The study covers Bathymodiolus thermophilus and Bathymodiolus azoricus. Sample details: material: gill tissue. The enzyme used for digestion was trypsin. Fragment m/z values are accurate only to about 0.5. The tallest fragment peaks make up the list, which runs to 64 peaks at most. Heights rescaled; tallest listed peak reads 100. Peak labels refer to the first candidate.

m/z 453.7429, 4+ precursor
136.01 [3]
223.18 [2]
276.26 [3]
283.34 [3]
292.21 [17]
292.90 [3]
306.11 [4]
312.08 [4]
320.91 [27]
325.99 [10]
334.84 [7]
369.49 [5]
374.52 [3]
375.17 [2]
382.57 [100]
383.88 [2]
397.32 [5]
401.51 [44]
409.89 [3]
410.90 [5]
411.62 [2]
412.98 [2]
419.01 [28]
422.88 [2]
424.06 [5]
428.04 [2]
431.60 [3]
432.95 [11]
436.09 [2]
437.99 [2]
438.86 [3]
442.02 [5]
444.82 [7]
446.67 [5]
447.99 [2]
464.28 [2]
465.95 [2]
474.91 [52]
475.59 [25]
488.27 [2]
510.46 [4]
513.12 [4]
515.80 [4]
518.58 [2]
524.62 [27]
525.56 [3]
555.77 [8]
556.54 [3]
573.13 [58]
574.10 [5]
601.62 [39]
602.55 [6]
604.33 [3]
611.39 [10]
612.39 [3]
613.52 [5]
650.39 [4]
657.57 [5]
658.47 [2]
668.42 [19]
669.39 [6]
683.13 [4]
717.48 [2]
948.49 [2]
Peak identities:
m/z 397.32: y3
m/z 510.46: y4
m/z 657.57: y5
m/z 524.62: y9^2+
m/z 573.13: y10^2+
m/z 382.57: y10^3+
m/z 601.62: y11^2+
m/z 401.51: y11^3+
m/z 683.13: y12^2+
m/z 555.77: y15^3+
m/z 276.26: b2
m/z 611.39: b5
m/z 668.42: b6
m/z 432.95: b8^2+
m/z 650.39: b6-H2O
m/z 474.91: y8^2+ or y13^3+
m/z 612.39: b5 iso1
m/z 658.47: y5 iso1
m/z 669.39: b6 iso1
Best candidate: FKDGYGPVGAYFLHLK, high
Mods: none
Chemical formula: C89H126N20O21
Cleavages seen: 10 of 15
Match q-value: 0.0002